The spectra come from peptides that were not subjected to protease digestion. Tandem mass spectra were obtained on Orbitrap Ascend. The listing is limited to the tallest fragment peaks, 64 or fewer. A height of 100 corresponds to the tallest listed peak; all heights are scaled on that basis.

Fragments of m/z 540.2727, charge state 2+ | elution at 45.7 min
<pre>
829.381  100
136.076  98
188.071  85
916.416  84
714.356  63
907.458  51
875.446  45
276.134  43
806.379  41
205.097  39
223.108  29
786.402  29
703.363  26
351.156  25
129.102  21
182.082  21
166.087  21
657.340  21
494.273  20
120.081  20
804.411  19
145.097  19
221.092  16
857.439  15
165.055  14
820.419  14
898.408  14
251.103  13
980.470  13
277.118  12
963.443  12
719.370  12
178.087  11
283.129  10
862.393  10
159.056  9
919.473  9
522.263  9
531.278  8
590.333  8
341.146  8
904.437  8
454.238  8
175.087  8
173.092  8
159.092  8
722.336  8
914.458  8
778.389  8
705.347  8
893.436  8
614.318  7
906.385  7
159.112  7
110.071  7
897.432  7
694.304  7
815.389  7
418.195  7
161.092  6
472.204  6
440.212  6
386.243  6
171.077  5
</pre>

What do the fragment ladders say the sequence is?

A precursor at m/z 540.2727 with charge 2+ means a neutral mass of 1078.531 Da.

Take water plus a proton (19.018) as the start and read the y series from the C-terminus:
y1 205.097: +186.079 = W
y2 276.134: +71.037 = A
y(n) 590.333: +314.199 = residues left unassigned
y(n) 719.370: +129.037 = E
y(n) 820.419: +101.049 = T
y(n) 907.458: +87.039 = S
Between the last y ion and the whole peptide (MH+): 172.08 = tentatively A + T, order unknown

For the b series, read from the N-terminus and start from a proton (1.007):
b2 173.092: +172.085 = tentatively A + T, order unknown
b(n) 705.347: +532.255 = residues left unassigned
b(n) 804.411: +99.064 = V
b(n) 875.446: +71.035 = A
End of the b ladder to MH+ - H2O: 186.08 = W

Given the precursor mass, the b ion at 705.347 and the y ion at 590.333 break bonds that are 215.13 apart: tentatively K + S, order unknown

Reading, N- to C-terminus: (172.085 Da)STE(215.13 Da)VAW (unresolved stretches are given as masses).

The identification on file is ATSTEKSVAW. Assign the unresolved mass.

172.085 = AT (calculated 172.085)
215.13 = KS (calculated 215.127)
Calculated mass 1078.529 Da; observed 1078.531 Da.

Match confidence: 0.99
Explained peaks: 145.10 [a2], 159.09 [Imm-W], 173.09 [b2], 205.10 [y1], 276.13 [y2], 386.24 [int. KSVA], 454.24 [y8^2], 472.20 [b5-H2O], 590.33 [y5], 705.35 [b7], 719.37 [y6], 786.40 [b8-H2O], 804.41 [b8], 820.42 [y7], 857.44 [b9-H2O], 875.45 [b9], 907.46 [y8]
Likely co-fragmented peptide: YSDGYGRVY (2+, m/z 540.24): 182.08 [y1], 251.10 [b2], 494.27 [y4], 657.34 [y5], 714.36 [y6], 829.38 [y7], 898.41 [b8], 916.42 [y8]